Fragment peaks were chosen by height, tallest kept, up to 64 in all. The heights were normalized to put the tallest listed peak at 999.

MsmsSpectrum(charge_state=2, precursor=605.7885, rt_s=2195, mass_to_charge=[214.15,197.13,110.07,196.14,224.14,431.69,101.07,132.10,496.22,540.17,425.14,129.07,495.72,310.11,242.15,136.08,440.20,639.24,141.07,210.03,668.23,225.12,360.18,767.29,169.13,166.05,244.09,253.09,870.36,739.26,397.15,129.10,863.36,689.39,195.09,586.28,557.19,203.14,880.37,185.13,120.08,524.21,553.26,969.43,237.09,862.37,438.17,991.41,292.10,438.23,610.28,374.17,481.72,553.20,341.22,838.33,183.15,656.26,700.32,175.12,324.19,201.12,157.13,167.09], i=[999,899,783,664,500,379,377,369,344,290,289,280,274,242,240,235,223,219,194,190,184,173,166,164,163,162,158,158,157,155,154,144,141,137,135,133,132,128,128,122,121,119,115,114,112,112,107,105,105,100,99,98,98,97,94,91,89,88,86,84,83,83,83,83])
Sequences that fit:
  QLVDDGHDQAL (99%)
Error: -0.1 ppm | Intensity explained: 51% | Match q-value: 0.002 | Residues whose order the peaks leave open: Q1-L2, D4-D8
Ions assigned: 132.10 y(1), 203.14 y(2), 870.36 y(8), 969.43 y(9), 242.15 b(2), 341.22 b(3), 880.37 b(8), 185.13 y(2)-H2O, 224.14 b(2)-H2O, 225.12 b(2)-NH3, 324.19 b(3)-NH3, 438.23 b(4)-H2O, 553.26 b(5)-H2O, 610.28 b(6)-H2O, 374.17 b(7)-H2O++, 862.37 b(8)-H2O, 863.36 b(8)-NH3, 431.69 b(8)-H2O++, 991.41 b(9)-NH3, 495.72 b(9)-H2O++, 101.07 a(1), 214.15 a(2), 167.09 internal GH-CO, 195.09 internal GH, 244.09 internal DQ, 253.09 internal HD, 310.11 internal DGH, 425.14 internal DDGH, 438.17 internal GHDQ, 110.07 H immonium

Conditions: Organism(s): Synechococcus elongatus PCC 7942 = FACHB-805. Recorded for this sample: strain: PCC 7942; material: isolated thylakoid membranes; genotype: wild type; medium: BG11; treatment: growth light (40 µmol photons m-2 s-1); time: 14 days. The proteins were cleaved with trypsin. The data come from Q Exactive.